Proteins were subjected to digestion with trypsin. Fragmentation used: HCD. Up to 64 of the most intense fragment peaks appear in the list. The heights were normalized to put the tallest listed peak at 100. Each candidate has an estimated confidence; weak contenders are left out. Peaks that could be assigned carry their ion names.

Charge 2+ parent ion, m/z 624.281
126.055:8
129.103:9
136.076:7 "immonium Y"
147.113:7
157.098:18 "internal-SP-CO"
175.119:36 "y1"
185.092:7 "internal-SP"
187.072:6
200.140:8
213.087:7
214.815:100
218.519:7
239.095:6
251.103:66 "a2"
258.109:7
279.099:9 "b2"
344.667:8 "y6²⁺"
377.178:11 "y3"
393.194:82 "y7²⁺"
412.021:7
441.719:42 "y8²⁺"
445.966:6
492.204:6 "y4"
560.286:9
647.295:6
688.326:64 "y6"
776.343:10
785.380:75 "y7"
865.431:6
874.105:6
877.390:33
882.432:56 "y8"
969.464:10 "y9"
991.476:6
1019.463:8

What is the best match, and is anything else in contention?
DYSPPPVDSDR
Confidence: near certain, 99%

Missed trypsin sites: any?
There are none.

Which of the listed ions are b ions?
b2.

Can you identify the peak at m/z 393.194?
The identity of the m/z 393.194 peak is y7²⁺: the last 7 residues (PPVDSDR), charge 2+.

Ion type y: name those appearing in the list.
y1, y3, y4, y6, y7, y8 and y9.